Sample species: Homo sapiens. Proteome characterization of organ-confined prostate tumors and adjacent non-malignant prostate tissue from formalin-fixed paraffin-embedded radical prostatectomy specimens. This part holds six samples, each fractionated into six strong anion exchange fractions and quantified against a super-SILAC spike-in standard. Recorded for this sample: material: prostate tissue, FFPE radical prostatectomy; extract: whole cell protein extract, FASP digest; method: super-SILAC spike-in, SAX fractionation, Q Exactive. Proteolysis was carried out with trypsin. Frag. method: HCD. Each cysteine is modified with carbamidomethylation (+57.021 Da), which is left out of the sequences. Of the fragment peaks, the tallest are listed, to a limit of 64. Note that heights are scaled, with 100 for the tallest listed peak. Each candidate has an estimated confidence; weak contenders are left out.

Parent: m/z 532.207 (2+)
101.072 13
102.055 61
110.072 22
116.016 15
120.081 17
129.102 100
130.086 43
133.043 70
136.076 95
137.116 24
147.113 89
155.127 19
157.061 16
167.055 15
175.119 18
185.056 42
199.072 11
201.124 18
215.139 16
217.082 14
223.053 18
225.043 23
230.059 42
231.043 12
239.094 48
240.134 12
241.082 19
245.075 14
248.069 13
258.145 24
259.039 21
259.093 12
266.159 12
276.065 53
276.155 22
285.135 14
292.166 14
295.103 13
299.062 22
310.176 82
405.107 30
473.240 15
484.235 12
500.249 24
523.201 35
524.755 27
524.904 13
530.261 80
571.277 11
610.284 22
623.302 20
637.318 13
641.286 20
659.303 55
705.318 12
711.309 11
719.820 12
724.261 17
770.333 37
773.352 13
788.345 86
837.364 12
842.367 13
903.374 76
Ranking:
1. CN[+0.9840]EEGYYK	99%
PTMs: deamidation on N2; Elemental formula: C45H62N10O18S; Monoisotopic mass: 1062.3964 Da; Matched intensity: 60%; Bonds covered: 7 of 7; From protein: Testican-1 (SPOCK1, Q08629); Residues: 337-344; Measured neutral mass: 1062.399 Da; Order not shown by the fragments: none
Matched peaks: [(129.102, "y1-18"), (136.076, "imm(Y)"), (147.113, "y1"), (788.345, "y6"), (310.176, "y2"), (530.261, "y4"), (903.374, "y7"), (133.043, "a1"), (102.055, "imm(E)"), (659.303, "y5"), (276.065, "b2"), (130.086, "y1-17"), (770.333, "y6-18"), (523.201, "precursor-18^2"), (405.107, "b3"), (259.039, "b2-17"), (241.082, "int EE-18"), (473.240, "y3"), (292.166, "y2-18"), (217.082, "int N[+0.9840]E-28"), (245.075, "int N[+0.9840]E"), (248.069, "a2"), (259.093, "int EE")]